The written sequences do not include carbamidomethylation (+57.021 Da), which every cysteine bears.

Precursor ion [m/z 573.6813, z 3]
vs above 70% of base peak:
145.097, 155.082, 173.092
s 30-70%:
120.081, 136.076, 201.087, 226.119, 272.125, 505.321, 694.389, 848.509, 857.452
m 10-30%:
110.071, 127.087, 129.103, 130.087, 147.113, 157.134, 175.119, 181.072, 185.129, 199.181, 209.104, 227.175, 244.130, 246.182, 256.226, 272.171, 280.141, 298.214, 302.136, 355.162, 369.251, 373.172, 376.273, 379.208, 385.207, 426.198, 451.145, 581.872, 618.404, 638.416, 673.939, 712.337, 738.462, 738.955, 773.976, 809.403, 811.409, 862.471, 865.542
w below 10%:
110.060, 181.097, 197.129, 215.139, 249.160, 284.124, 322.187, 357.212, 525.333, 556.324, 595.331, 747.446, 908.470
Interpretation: ATAEALLALPVLRQPR (near certain, 99%)
PTMs: none; Chemical formula: C77H135N23O21; Monoisotopic mass: 1718.0203 Da; Precursor mass error: +1.0 ppm; Matched intensity: 48%; Bond coverage: 9 of 15; From protein: Membrane-associated tyrosine- and threonine-specific cdc2-inhibitory kinase (PKMYT1, Q99640); Taxon: Homo sapiens; Residues the ladder does not order: A1-T2, A8-L9, P10-Q14
Fragment matches: 175.12 y1 | 272.17 y2 | 865.54 y7 | 525.33 y9++ | 581.87 y10++ | 638.42 y11++ | 673.94 y12++ | 738.46 y13++ | 773.98 y14++ | 173.09 b2 | 244.13 b3 | 373.17 b4 | 848.51 y7-NH3 | 155.08 b2-H2O | 226.12 b3-H2O | 355.16 b4-H2O | 426.20 b5-H2O | 145.10 a2 | 272.13 int AEA | 284.12 int TAE-H2O | 298.21 int ALL | 302.14 int TAE | 369.25 int ALLA | 385.21 int AEAL

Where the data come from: The specimen is from Homo sapiens. Recorded for this sample: strain: HEK293T; material: cells; method: Q Exactive, data-dependent MS/MS. The protease here was trypsin. The data were collected using HCD fragmentation.